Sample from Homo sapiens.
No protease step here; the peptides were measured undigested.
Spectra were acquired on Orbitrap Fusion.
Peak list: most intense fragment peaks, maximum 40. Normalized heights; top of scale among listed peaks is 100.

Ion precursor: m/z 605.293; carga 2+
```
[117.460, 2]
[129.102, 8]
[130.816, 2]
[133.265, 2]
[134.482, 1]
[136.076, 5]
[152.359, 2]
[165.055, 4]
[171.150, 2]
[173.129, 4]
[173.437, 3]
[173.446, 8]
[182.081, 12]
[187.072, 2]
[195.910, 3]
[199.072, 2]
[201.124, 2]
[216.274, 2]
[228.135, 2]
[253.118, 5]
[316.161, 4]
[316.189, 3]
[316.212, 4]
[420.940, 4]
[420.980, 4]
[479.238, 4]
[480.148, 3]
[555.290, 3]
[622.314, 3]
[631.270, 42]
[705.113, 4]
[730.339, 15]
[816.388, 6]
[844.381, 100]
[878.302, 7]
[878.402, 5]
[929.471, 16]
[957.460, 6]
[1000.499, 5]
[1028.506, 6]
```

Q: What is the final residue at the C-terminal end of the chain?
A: Y, that is, tyrosine.

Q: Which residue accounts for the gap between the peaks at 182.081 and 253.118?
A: The separation is 71.037, consistent with alanine (A) at residue mass 71.037.

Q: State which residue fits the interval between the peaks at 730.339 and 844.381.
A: Here the gap is 114.042, a match for asparagine (N) with its residue mass of 114.043.

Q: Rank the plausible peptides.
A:
* RETEDVNLAY: 99%

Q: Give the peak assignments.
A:
mz,ion
136.076,imm. Y
182.081,y1
228.135,int(NL)
253.118,y2
479.238,b8 2+
631.270,b5
730.339,b6
816.388,a7
844.381,b7
929.471,a8
957.460,b8
1028.506,b9

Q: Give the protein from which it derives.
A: General transcription factor IIE subunit 1 (GTF2E1, P29083), residues 192 to 201.

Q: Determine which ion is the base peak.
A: Assignment for m/z 844.381: b7, i.e. the first 7 residues (RETEDVN), charge 1+.

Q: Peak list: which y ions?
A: y1 and y2.